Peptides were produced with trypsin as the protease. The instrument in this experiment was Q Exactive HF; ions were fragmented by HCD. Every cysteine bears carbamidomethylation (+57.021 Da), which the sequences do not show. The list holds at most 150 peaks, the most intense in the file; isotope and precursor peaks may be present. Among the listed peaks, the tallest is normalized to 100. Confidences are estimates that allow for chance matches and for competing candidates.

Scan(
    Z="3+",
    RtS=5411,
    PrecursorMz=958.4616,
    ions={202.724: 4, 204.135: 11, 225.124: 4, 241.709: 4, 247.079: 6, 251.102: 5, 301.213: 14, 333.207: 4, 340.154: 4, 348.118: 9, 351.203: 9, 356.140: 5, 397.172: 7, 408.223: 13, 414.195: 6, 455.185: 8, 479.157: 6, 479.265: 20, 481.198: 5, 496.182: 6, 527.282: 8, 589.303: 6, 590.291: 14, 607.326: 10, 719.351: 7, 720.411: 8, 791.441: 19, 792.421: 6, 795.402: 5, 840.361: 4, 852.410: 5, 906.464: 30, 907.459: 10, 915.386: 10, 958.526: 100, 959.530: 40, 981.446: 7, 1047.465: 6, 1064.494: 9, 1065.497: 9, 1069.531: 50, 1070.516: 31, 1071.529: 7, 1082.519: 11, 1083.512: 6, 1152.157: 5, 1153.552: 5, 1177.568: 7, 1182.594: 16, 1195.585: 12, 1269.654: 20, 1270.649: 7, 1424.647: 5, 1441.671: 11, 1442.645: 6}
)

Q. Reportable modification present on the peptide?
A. No, none to report.

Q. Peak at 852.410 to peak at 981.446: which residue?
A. Gap 129.036: glutamate (E), residue mass 129.043.

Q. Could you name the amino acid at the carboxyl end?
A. Lysine, K.

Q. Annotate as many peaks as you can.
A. 204.135: y2 +GK, 351.203: y3 +F, 408.223: y4 +G, 479.265: y5 +A, 607.326: y6 +Q, 720.411: y7 +I, 791.441: y8 +A, 906.464: y9 +D, 1069.531: y10 +Y, 1182.594: y11 +I, 1269.654: y12 +S, 414.195: b4, 527.282: b5 +L, 795.402: b8 +GPN, 852.410: b9 +G, 981.446: b10 +E, 1082.519: b11 +T, 1195.585: b12 +I, 1441.671: b14 +MD, 590.291: y6-NH3, 225.124: b2-NH3, 340.154: b3-NH3, 397.172: b4-NH3, 1064.494: b11-H2O, 1177.568: b12-H2O, 1424.647: b14-NH3, 251.102: internal-YS, 1065.497: b11-H2O M+1, 1270.649: y12 M+1

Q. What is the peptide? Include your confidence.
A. QLDGLGPNGETIMDYSIYDAIQAGFGK (prob. 99%)

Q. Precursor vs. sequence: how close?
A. A theoretical m/z of 958.4603 puts the error at +1.4 ppm.

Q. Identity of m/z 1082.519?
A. Assignment for m/z 1082.519: b11, i.e. the first 11 residues (QLDGLGPNGET), charge 1+.

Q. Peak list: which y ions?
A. y2, y3, y4, y5, y6, y7, y8, y9, y10, y11 and y12.